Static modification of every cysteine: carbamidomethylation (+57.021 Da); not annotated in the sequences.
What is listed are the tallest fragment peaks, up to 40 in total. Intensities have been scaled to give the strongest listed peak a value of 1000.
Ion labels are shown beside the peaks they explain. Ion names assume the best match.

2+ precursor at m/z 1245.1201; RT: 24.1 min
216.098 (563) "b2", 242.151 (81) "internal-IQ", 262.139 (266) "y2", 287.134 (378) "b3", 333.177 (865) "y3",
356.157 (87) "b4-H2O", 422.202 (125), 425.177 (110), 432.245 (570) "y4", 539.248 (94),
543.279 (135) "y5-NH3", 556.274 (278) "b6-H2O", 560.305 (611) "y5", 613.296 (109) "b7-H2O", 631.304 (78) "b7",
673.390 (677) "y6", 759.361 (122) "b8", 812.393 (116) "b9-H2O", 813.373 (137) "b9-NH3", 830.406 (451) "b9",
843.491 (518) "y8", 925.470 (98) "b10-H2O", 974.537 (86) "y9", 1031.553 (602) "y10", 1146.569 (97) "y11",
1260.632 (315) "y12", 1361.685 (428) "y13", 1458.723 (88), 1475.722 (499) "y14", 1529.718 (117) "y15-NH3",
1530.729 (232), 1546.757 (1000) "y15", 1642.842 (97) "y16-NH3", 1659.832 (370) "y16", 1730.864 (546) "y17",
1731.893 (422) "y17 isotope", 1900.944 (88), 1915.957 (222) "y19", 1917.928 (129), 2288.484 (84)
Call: SQASSLGQAIANTNDGMGIIQVADK, probability 99%
Modified residues: none; Formula: C102H173N31O39S; Calculated monoisotopic mass: 2488.2228 Da; Share of listed intensity explained: 92%; Bonds covered: 19 of 24; Protein: Flagellin A (flaA, P0A0S1); Taxon: Helicobacter pylori; Stretches of unproven order: S1-Q2, S4-L6, G18-I19, D24-K25

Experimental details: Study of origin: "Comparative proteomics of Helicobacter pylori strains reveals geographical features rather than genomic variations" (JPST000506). Experimental condition: organism: Helicobacter pylori. Enzyme used for proteolysis: trypsin.